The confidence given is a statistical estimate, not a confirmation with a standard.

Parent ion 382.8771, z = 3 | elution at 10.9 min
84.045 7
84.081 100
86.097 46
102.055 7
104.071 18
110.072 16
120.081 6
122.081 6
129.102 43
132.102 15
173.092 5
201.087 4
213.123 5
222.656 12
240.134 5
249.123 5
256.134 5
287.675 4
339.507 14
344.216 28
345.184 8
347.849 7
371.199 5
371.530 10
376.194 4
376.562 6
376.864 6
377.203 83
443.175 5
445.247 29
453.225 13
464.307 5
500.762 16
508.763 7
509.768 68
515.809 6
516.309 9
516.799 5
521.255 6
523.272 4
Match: KESDKDRRL (confidence 0.90)
Error: -5.1 ppm
Backbone bonds with an ion: 6 of 8
Measured neutral mass: 1145.609 Da
Ion assignments:
84.045 7 imm. E-H2O
84.081 100 imm. K-NH3
86.097 46 imm. L/I
102.055 7 imm. E
104.071 18 unassigned
110.072 16 unassigned
120.081 6 unassigned
122.081 6 unassigned
129.102 43 unassigned
132.102 15 y1
173.092 5 b3^2
201.087 4 unassigned
213.123 5 unassigned
222.656 12 y3^2
240.134 5 b2-H2O
249.123 5 unassigned
256.134 5 unassigned
287.675 4 unassigned
339.507 14 unassigned
344.216 28 y5^2
345.184 8 unassigned
347.849 7 unassigned
371.199 5 unassigned
371.530 10 unassigned
376.194 4 unassigned
376.562 6 unassigned
376.864 6 unassigned
377.203 83 p-NH3^3
443.175 5 b4-NH3
445.247 29 y7^2
453.225 13 unassigned
464.307 5 unassigned
500.762 16 y8-H2O^2
508.763 7 unassigned
509.768 68 y8^2
515.809 6 unassigned
516.309 9 unassigned
516.799 5 unassigned
521.255 6 unassigned
523.272 4 unassigned

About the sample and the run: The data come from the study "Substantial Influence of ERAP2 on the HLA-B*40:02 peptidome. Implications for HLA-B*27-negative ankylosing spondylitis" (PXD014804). The biological material was derived from Homo sapiens. Sample details: strain: HMy2.C1R transfected with HLA-B*40:02; material: B lymphoblastoid cells; extract: HLA class I-bound peptides (W6/32 immunoaffinity, acid elution). The samples were not digested with a protease. MS instrument: Q Exactive | fragmentation: HCD.